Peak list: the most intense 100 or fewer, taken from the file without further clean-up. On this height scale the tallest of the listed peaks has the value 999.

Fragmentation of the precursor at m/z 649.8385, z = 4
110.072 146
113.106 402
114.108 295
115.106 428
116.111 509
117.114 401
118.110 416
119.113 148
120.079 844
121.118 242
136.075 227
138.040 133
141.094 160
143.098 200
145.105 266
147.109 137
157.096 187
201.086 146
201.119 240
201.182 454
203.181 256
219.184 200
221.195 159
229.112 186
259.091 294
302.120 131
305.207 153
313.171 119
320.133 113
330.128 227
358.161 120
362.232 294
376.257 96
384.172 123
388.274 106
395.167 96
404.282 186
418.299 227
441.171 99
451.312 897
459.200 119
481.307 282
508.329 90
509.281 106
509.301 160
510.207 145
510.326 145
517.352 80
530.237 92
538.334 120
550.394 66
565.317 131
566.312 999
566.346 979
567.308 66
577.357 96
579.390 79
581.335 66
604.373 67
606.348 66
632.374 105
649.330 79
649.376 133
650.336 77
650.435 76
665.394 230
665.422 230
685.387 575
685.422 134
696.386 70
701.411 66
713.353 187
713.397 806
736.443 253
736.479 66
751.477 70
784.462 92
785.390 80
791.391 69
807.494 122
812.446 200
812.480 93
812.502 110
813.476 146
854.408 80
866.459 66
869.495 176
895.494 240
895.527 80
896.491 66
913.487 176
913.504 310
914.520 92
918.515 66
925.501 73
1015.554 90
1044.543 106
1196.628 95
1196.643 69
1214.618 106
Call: (+304.21)-GFGFVTMSTVEEAEAAVDK(+304.21)
Confidence: confident, 99%
PTMs: an iTRAQ 8-plex tag on the N-terminus and an iTRAQ 8-plex tag on K19
Molecular formula: C101[13C]14H182N26[15N]2O37S
Monoisotopic mass: 2595.3352 Da
Precursor error: -4.0 ppm
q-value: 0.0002
Order not fixed by the main ion series: S8-E14
Annotation: 113.106 is reporter ion, 114.108 is reporter ion, 115.106 is reporter ion, 116.111 is reporter ion, 117.114 is reporter ion, 118.110 is reporter ion, 119.113 is reporter ion, 121.118 is reporter ion, 330.128 is internal EEA, 358.161 is internal VEE, 362.232 is b1, 451.312 is y1, 481.307 is a2, 509.301 is b2, 538.334 is a3, 566.312 is b3, 566.346 is y2, 665.422 is y3, 713.397 is b4, 736.443 is y4, 784.462 is a5, 807.494 is y5, 812.446 is b5, 895.494 is b6-H2O, 896.491 is b6-H2O 13C, 913.504 is b6, 918.515 is y6-H2O, 1044.543 is b7, 1214.618 is b9-H2O

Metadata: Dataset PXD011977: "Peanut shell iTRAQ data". organism=Arachis hypogaea. Proteins were cut into peptides with trypsin. Analysis was carried out on TripleTOF 5600.